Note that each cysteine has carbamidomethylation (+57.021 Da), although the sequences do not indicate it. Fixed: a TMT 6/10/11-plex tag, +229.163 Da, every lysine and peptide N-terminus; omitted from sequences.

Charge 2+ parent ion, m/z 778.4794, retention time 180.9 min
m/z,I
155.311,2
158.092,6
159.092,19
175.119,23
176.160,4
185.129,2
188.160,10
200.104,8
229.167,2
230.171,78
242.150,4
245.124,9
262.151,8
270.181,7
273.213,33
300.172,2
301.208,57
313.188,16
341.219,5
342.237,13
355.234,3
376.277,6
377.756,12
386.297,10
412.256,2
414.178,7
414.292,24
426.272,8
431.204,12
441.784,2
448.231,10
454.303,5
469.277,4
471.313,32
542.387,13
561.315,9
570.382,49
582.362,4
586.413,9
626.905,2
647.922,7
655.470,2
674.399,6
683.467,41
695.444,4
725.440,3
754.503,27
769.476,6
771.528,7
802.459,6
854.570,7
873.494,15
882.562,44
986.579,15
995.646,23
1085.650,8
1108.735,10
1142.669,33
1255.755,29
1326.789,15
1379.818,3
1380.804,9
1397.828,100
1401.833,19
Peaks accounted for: 175.119 (y1), 262.151 (y2), 448.231 (y3), 561.315 (y4), 674.399 (y5), 802.459 (y6), 873.494 (y7), 986.579 (y8), 1085.650 (y9), 1142.669 (y10), 1255.755 (y11), 301.208 (b1), 414.292 (b2), 471.313 (b3), 570.382 (b4), 683.467 (b5), 754.503 (b6), 882.562 (b7), 995.646 (b8), 1108.735 (b9), 158.092 (y1-NH3), 245.124 (y2-NH3), 431.204 (y3-NH3), 273.213 (a1), 386.297 (a2), 542.387 (a4), 655.470 (a5), 854.570 (a7), 769.476 (precursor-H2O++), 185.129 (int LA), 200.104 (int AQ), 242.150 (int QL), 270.181 (int LGV), 300.172 (int IW), 313.188 (int LAQ), 341.219 (int GVLA), 355.234 (int QLI), 412.256 (int VLAQ), 426.272 (int LAQL), 159.092 (immonium W), 230.171 (cleaved tag)
Proposed peptides: {"ALGVLAQLIWSR": 0.99}
Mods: only the fixed ones
Precursor mass error: -0.4 ppm
Share of listed intensity explained: 74%
Precursor neutral mass: 1554.944 Da
Stretches of unproven order: none

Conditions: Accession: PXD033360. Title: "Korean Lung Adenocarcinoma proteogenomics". Sample organism: Homo sapiens. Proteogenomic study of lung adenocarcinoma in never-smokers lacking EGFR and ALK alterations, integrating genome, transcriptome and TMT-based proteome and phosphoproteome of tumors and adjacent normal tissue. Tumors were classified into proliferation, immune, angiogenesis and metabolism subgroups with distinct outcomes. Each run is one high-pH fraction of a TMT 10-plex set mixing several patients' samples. Proteolytic enzyme: trypsin. Acquired on Q Exactive with HCD.